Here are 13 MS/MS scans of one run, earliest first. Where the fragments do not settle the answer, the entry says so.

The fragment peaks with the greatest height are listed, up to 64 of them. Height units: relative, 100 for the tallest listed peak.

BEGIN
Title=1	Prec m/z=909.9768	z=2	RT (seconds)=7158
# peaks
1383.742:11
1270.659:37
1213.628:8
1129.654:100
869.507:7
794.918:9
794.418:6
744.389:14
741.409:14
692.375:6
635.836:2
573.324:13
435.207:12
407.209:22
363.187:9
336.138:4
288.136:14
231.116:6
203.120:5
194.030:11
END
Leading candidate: VMGFIGGTADKPAPITDK via the M+1 peak
Probability correct: 0.99
Also possible: n/a
Precursor neutral mass: 1817.939 Da (M+1 peak)
Residues whose order the peaks leave open: V1-M2, G7-D10, P12-A13, P14-I15, T16-K18
Annotation:
203.120  a2
231.116  b2
288.136  b3
336.138  internal MGF
363.187  y3
407.209  a4
435.207  b4
573.324  y5
635.836  y13^2
692.375  y14^2
741.409  y7
794.418  y16^2
794.918  y16^2 13C
869.507  y8
1213.628  y12
1270.659  y13
1383.742  y14

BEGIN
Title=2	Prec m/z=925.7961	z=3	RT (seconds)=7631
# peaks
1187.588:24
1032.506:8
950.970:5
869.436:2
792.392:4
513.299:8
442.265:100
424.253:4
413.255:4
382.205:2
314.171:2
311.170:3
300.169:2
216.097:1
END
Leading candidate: LASQPNVYYAQAYSGHGLNATHLAAR via the M+2 peak
Probability correct: 0.60
Also possible: none of these 0.40
Precursor neutral mass: 2774.366 Da (M+2 peak)
Annotation:
300.169  y3-NH3
311.170  internal PNV
382.205  b4-H2O
413.255  y4-NH3
869.436  y17^2
950.970  y18^2
1032.506  y19^2
1187.588  y22^2

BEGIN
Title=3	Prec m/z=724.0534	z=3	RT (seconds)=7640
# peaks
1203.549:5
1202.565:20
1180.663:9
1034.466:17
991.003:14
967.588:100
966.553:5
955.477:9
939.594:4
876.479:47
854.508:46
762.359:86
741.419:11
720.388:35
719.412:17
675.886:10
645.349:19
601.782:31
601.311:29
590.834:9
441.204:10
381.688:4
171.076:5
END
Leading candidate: GSVVRLEIIPASNAPSDQTSK via the M+1 peak
Probability correct: 0.90
Also possible: n/a
Precursor neutral mass: 2169.138 Da (M+1 peak)
Residues whose order the peaks leave open: G1-E7, P10-A11, S12-A14, P15-K21
Annotation:
381.688  y7^2
441.204  internal PASNA
601.782  y12^2
741.419  b7
762.359  y7
854.508  b8
939.594  a9
967.588  b9
1034.466  y10
1202.565  y12

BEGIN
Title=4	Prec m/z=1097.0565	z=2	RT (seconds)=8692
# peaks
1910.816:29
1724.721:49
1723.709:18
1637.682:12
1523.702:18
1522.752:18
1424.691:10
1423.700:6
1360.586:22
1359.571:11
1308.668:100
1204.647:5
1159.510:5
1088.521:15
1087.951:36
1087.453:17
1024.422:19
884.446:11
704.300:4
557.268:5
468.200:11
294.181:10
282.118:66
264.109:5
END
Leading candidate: LSQNNIVDPENRYNQIFK via the M+1 peak
Probability correct: 0.90
Also possible: n/a
Precursor neutral mass: 2192.098 Da (M+1 peak)
Residues whose order the peaks leave open: L1-N5, P9-I16, F17-K18
Annotation:
294.181  y2
557.268  b5
884.446  b8
1308.668  y10
1423.700  y11
1522.752  y12

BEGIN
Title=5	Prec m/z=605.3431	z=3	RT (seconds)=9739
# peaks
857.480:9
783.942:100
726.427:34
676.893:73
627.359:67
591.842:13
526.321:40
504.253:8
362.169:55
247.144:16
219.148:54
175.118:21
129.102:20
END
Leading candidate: VFDVVAMPAQTPLIRR via the M+1 peak
Probability correct: 0.95
Also possible: n/a
Precursor neutral mass: 1813.007 Da (M+1 peak)
Residues whose order the peaks leave open: P8-R15
Annotation:
175.118  y1
219.148  a2
247.144  b2
362.169  b3
526.321  y9^2
591.842  y10^2
627.359  y11^2
676.893  y12^2
726.427  y13^2
783.942  y14^2
857.480  y15^2

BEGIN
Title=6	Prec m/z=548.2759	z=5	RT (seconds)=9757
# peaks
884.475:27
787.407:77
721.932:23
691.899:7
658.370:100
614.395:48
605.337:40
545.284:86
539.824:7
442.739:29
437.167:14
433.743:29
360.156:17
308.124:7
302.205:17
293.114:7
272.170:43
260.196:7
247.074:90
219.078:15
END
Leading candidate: C[+57.0215]ELDLHLSSDNELMVIHDPTLKR via the M+2 peak
Probability correct: 0.55
Also possible: none of these 0.45
Precursor neutral mass: 2736.343 Da (M+2 peak)
Annotation:
433.743  y7^2
539.824  y9^2
605.337  y10^2
614.395  y5

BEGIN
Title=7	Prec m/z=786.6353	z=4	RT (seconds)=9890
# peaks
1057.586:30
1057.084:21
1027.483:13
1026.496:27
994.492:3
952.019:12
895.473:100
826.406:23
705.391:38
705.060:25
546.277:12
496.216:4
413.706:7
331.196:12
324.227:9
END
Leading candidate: KGPYLFYDAQASDRPVNEPPAPPWDPSK via the M+1 peak
Probability correct: 0.60
Also possible: none of these 0.40
Precursor neutral mass: 3142.512 Da (M+1 peak)
Annotation:
331.196  y3
413.706  y7^2
496.216  internal PPWD
546.277  y10^2
826.406  y7
994.492  y9
1026.496  b18^2

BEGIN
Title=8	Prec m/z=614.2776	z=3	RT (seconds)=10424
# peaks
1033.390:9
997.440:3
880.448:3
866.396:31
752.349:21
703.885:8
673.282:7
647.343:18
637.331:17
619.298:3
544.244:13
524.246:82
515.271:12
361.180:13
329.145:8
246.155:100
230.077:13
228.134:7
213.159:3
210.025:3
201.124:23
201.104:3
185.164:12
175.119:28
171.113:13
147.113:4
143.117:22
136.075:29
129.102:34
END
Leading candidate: VAPMSLDEMNDIYDAR via the M+1 peak
Probability correct: 0.99
Also possible: n/a
Precursor neutral mass: 1839.811 Da (M+1 peak)
Residues whose order the peaks leave open: V1-A2, P3-E8
Annotation:
136.075  immonium Y
143.117  a2
171.113  b2
175.119  y1
201.124  internal SL
230.077  internal ND
246.155  y2
361.180  y3
524.246  y4
544.244  internal PMSLD
637.331  y5
673.282  internal PMSLDE
752.349  y6
866.396  y7
997.440  y8

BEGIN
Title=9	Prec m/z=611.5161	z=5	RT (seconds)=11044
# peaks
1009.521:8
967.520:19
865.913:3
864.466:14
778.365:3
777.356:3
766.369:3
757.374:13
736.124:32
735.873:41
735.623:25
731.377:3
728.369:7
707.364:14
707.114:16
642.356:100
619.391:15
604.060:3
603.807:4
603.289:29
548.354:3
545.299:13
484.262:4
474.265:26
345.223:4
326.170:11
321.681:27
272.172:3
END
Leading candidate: LDSDRELQHWLHAELNKPLDPAEVAR via the M+1 peak
Probability correct: 0.80
Also possible: LDSDRELQHWLHAELN[+0.9840]KPLDPAEVAR 0.05
Precursor neutral mass: 3052.544 Da (M+1 peak)
Annotation (top candidate):
321.681  y6^2
326.170  internal PLD
345.223  y3
474.265  y4
484.262  y9^2
545.299  y5
642.356  y6
728.369  b18^3
757.374  y7
865.913  b14^2
967.520  y9

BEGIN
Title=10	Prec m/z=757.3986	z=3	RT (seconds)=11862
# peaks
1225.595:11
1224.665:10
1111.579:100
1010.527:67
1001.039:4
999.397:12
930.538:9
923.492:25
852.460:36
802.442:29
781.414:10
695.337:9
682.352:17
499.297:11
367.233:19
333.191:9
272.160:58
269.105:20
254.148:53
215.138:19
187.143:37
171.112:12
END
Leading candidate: HMGWTEAADLIIKGTNGAIAAK via the M+2 peak
Probability correct: 0.60
Also possible: none of these 0.40
Precursor neutral mass: 2269.174 Da (M+2 peak)
Annotation:
269.105  b2
272.160  y3-NH3
802.442  y9
930.538  y10
999.397  b9

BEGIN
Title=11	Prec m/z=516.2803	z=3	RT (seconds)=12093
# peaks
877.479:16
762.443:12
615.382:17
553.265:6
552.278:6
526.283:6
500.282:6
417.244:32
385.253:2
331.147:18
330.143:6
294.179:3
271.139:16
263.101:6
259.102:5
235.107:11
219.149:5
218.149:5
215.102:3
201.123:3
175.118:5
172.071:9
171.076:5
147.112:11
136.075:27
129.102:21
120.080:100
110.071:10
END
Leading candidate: NGSPTLVDFVVGNVK via the M+1 peak
Probability correct: 0.99
Also possible: n/a
Precursor neutral mass: 1545.819 Da (M+1 peak)
Residues whose order the peaks leave open: N1-G2, P4-V7, G12-V14
Annotation:
120.080  immonium F
129.102  y1-H2O
147.112  y1
172.071  b2
215.102  internal VD
235.107  internal DF-CO
259.102  b3
263.101  internal DF
271.139  internal VGN
417.244  y4
526.283  internal PTLVD
552.278  b6-H2O
553.265  b6-NH3
615.382  y6
762.443  y7
877.479  y8

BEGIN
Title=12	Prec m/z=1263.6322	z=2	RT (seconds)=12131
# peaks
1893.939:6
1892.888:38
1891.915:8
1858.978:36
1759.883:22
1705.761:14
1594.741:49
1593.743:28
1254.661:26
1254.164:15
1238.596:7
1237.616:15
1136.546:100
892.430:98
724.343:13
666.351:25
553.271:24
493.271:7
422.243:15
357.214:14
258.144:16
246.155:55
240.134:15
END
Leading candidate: GSLVLYGLQGGN[+0.9840]QTPFPAC[+57.0215]AAFQK via the M+1 peak
Probability correct: 0.65
Also possible: GSLVLYGLQGGNQ[+0.9840]TPFPAC[+57.0215]AAFQK via the M+1 peak 0.20; none of these 0.15
Precursor neutral mass: 2525.250 Da (M+1 peak)
Annotation (top candidate):
240.134  b3-H2O
258.144  b3
357.214  b4
422.243  y3
493.271  y4
724.343  y6
892.430  y8
1136.546  y10
1237.616  y11
1594.741  y15
1705.761  y16-NH3
1892.888  y18

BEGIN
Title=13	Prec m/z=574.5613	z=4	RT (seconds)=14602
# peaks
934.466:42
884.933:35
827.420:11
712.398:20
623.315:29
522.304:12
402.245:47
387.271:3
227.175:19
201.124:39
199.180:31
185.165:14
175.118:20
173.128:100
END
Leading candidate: TVLLVDDDHLVRDMLGDVLR via the M+1 peak
Probability correct: 0.90
Also possible: n/a
Precursor neutral mass: 2294.216 Da (M+1 peak)
Residues whose order the peaks leave open: T1-V2, H9-D17, V18-L19
Annotation:
173.128  a2
175.118  y1
199.180  internal LL-CO
201.124  b2
227.175  internal LL
387.271  y3
623.315  y16^3
712.398  y12^2
827.420  y14^2
884.933  y15^2
934.466  y16^2

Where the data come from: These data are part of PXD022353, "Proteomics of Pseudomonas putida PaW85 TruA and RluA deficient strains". Organism: Pseudomonas putida KT2440. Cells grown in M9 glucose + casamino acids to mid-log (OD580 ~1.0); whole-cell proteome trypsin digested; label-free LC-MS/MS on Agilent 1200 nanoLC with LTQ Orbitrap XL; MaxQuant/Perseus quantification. Experimental condition: strain: PaW85 (KT2440 isogenic); material: whole cells; genotype: rluA deletion; medium: M9 glucose + casamino acids; time: mid-log phase. Proteins were cut into peptides with trypsin. Mass spectrometer: LTQ Orbitrap XL.